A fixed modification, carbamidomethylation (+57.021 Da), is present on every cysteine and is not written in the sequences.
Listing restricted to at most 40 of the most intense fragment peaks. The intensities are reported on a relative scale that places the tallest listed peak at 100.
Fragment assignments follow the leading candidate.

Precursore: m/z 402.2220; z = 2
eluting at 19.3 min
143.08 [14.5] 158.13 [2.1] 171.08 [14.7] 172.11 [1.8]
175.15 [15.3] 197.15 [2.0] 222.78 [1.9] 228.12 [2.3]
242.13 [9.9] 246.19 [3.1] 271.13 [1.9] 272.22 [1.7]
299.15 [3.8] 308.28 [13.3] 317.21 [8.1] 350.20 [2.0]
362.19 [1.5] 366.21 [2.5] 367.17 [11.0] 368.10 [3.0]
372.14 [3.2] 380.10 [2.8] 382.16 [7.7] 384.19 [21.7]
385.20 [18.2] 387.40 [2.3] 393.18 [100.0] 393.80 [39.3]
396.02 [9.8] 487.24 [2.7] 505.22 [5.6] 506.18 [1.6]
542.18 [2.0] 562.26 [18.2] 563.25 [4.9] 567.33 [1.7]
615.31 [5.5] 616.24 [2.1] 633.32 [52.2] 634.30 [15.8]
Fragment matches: 175.15 -> y1 +R, 246.19 -> y2 +A, 317.21 -> y3 +A, 505.22 -> y5 +TS, 562.26 -> y6 +G, 633.32 -> y7 +A, 171.08 -> b2 +GI, 242.13 -> b3 +A, 158.13 -> y1-NH3, 228.12 -> y2-H2O, 615.31 -> y7-H2O, 308.28 -> y7-H2O^2, 382.16 -> b5-H2O, 143.08 -> a2, 393.18 -> prec-H2O^2, 506.18 -> y5 isotope, 563.25 -> y6 isotope, 634.30 -> y7 isotope
Interpretation: GIAGTSAAR [near certain]
Monoisotopic mass: 802.4297 Da
Precursor error: -0.3 ppm
Explained intensity: 68%
Backbone bonds with an ion: 6 of 8
Observed mass: 802.429 Da
Residues the ladder does not order: G1-I2, T5-S6

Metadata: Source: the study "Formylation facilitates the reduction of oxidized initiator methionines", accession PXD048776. The biological source of the sample is Escherichia coli. Cleaved with trypsin. Fragmentation = CID. MS2 resolution: low (0.5 m/z tolerance).